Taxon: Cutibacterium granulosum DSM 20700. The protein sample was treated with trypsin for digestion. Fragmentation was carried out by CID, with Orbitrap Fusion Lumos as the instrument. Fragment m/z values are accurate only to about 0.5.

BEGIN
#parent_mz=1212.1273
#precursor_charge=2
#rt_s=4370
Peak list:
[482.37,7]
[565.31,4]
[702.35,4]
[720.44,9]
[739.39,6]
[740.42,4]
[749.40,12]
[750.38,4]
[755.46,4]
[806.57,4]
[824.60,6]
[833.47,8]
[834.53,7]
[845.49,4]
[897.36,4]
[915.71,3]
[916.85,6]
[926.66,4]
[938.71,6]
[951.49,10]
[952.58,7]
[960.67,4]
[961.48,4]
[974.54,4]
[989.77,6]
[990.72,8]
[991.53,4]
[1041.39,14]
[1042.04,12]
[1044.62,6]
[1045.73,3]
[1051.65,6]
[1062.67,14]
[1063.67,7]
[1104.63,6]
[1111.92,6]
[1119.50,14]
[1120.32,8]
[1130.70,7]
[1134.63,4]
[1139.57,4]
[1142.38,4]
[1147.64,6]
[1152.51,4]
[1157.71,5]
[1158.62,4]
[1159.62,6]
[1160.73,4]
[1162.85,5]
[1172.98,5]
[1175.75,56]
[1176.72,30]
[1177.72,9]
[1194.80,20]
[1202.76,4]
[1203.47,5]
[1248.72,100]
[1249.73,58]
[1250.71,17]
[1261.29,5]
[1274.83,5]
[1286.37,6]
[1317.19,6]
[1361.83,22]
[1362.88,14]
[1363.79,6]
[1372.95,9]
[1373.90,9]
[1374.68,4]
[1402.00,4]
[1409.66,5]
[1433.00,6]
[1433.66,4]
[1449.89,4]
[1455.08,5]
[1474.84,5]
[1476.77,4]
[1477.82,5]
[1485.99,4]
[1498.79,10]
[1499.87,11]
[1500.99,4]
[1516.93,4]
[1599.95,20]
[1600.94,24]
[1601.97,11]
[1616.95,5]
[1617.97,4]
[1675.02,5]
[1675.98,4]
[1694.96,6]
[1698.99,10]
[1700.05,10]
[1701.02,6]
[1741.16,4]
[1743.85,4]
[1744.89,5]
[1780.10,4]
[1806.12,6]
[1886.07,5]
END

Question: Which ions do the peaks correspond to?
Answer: y5 = 565.31 | y7 = 749.40 | y9 = 951.49 | y12 = 1248.72 | y13 = 1361.83 | y14 = 1498.79 | y15 = 1599.95 | y16 = 1698.99 | y19^2 = 1041.39 | y21^2 = 1119.50 | b8 = 824.60 | b10 = 1062.67 | b11 = 1175.75 | b16 = 1675.02 | y11-NH3 = 1134.63 | b8-H2O = 806.57 | b10-H2O = 1044.62 | b11-H2O = 1157.71 | y7+i = 750.38 | y9+i = 952.58 | b10-H2O+i = 1045.73 | b10+i = 1063.67 | b11-H2O+i = 1158.62 | y12+i = 1249.73 | y13+i = 1362.88 | y14+i = 1499.87 | y15+i = 1600.94 | b16+i = 1675.98 | y16+i = 1700.05

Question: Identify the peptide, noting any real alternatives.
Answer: ADGVPVWVTHIPTVSDALTSMAR
Certainty: 99%

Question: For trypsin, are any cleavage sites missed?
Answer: Missed sites: 0.

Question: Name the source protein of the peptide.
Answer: Metal binding protein (H641_08912, U1EUC6), residues 165 to 187; the same sequence is also encoded elsewhere (other genes: 1).

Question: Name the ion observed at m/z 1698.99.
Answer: The peak at m/z 1698.99 belongs to y16, i.e. the last 16 residues (VTHIPTVSDALTSMAR), charge 1+.